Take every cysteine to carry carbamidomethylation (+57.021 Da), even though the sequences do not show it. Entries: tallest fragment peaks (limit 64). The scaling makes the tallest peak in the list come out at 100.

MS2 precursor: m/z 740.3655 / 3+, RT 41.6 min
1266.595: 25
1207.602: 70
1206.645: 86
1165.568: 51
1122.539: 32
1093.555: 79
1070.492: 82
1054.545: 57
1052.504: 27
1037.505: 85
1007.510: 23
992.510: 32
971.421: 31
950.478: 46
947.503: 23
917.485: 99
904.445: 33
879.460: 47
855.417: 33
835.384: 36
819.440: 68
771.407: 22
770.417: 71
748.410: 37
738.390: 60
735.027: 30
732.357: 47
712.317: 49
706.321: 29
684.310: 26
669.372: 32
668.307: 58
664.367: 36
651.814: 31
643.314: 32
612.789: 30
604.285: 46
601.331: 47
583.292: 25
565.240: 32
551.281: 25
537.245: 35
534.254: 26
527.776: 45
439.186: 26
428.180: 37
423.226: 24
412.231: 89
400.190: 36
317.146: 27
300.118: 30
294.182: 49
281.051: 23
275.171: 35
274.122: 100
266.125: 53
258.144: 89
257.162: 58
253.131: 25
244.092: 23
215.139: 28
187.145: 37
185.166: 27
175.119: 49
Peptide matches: {"ENRLPQPSDQHFTSAVHQK": "99%"}
Modified residues: none
Error: -6.0 ppm
Share of listed intensity explained: 38%
Organism: Homo sapiens
Peptide ends: one end was not made by the enzyme
Order taken from the database: E1-N2, L4-Q6, P7-D9, S14-V16, Q18-K19
Identified fragments: 917.485 = y8 | 412.231 = y3 | 258.144 = y2-NH3 | 1037.505 = b9 | 770.417 = y7 | 738.390 = b6 | 257.162 = y2-H2O | 1054.545 = y9 | 1165.568 = b10 | 732.357 = y13-H2O 2+ | 527.776 = y9 2+ | 428.180 = internal QPSD | 400.190 = b3 | 275.171 = y2 | 904.445 = b16 2+ | 565.240 = internal PSDQH | 669.372 = y6 | 651.814 = b11 2+ | 300.118 = internal PSD | 583.292 = b10 2+ | 244.092 = b2

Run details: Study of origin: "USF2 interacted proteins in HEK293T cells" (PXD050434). The sample originates from Homo sapiens. Experimental condition: strain: HEK293T; material: cells; genotype: overexpression of GFP-USF2; treatment: GFP-Trap pull-down (bait GFP-USF2); extract: GFP-Trap eluate. The peptides result from digestion with trypsin. Instrument = Orbitrap Exploris 240; fragmentation = HCD.